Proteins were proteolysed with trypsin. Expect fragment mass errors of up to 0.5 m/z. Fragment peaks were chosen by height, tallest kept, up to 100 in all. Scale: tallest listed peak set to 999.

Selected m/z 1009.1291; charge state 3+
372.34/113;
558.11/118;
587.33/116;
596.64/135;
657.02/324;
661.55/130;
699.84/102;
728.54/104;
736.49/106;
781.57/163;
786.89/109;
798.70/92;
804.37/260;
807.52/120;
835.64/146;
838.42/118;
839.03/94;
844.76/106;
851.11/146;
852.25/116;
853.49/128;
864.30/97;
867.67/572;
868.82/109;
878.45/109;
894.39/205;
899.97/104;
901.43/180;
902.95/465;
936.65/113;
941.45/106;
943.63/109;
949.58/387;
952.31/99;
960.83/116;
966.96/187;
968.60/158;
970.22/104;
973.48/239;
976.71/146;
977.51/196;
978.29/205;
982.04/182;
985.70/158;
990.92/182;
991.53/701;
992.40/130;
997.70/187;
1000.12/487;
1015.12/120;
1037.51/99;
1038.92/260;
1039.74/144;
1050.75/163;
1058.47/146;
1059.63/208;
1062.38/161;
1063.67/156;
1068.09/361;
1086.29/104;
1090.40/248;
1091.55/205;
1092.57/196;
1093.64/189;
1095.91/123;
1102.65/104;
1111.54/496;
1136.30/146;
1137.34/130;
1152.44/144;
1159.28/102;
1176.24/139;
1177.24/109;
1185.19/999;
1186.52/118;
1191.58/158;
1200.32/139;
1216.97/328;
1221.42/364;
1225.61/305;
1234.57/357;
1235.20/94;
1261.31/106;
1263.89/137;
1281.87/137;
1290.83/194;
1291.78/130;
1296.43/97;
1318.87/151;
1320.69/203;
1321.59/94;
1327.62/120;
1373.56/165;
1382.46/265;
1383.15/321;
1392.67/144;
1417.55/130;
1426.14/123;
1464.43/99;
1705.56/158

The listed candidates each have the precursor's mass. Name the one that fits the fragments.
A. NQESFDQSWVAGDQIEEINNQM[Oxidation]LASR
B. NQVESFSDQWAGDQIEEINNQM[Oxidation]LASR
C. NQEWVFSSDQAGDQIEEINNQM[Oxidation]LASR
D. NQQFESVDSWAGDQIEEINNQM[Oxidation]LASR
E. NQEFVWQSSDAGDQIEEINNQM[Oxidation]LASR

Choose C, NQEWVFSSDQAGDQIEEINNQM[Oxidation]LASR. The b and y ion matches total 17 for A, 16 for B, 25 for C, 15 for D and 18 for E.

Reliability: 99%
Fragment matches:
m/z 558.11: b4
m/z 657.02: b5
m/z 781.57: y13 2+
m/z 804.37: b6
m/z 839.03: y14 2+
m/z 853.49: b15 2+
m/z 867.67: y15 2+
m/z 902.95: y16 2+
m/z 949.58: y8
m/z 966.96: y17 2+
m/z 978.29: b8
m/z 1038.92: b18 2+
m/z 1062.38: y9
m/z 1068.09: y19 2+
m/z 1095.91: b19 2+
m/z 1111.54: y20 2+
m/z 1185.19: y21 2+
m/z 1191.58: y10
m/z 1216.97: b21 2+
m/z 1221.42: b10
m/z 1225.61: y22-H2O 2+
m/z 1234.57: y22 2+
m/z 1290.83: b22 2+
m/z 1320.69: y11
m/z 1321.59: y11 M+1
m/z 1327.62: y23 2+
m/z 1426.14: b25 2+
m/z 1464.43: b13
m/z 1705.56: b15